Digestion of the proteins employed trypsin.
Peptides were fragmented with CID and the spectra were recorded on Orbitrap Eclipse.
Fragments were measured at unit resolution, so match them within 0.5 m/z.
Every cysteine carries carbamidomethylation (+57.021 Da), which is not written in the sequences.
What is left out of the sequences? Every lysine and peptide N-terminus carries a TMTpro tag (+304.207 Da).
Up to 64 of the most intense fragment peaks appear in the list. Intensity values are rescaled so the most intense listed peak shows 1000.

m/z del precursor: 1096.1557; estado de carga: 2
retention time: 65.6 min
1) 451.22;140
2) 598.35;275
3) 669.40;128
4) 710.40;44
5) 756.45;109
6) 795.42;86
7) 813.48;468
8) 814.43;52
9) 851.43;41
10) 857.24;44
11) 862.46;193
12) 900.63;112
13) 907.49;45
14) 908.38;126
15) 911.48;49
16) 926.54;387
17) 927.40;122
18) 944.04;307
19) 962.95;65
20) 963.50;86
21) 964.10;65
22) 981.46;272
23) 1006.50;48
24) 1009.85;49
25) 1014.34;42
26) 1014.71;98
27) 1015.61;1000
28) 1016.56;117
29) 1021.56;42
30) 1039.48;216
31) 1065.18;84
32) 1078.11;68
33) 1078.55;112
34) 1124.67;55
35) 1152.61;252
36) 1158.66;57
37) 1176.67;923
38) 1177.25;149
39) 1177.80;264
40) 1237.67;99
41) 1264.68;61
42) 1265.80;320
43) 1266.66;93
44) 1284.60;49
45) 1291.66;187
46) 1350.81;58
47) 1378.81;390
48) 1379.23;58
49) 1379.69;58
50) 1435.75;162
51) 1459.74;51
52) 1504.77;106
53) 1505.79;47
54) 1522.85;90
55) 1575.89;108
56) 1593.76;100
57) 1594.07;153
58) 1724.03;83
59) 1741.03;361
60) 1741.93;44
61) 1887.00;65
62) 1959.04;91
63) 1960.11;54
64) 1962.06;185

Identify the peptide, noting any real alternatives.
YKDHILGSAFK
How sure: firm

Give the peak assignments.
y1+ (451.22), y2+ (598.35), y3+ (669.40), y4+ (756.45), y5-H2O+ (795.42), y5+ (813.48), y5+ iso1 (814.43), b2+ (900.63), y6+ (926.54), y6+ iso1 (927.40), b3+ (1015.61), b3+ iso1 (1016.56), y7-H2O+ (1021.56), y7+ (1039.48), a4+ (1124.67), b4+ (1152.61), y8-H2O+ (1158.66), y8+ (1176.67), b5+ (1265.80), b5+ iso1 (1266.66), y9+ (1291.66), a6+ (1350.81), b6+ (1378.81), b7+ (1435.75), b8-H2O+ (1504.77), b8+ (1522.85), b9-H2O+ (1575.89), b9+ (1593.76), y10+ (1724.03), b10+ (1741.03), b10+ iso1 (1741.93)

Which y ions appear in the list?
y1, y2, y3, y4, y5, y6, y7, y8, y9 and y10.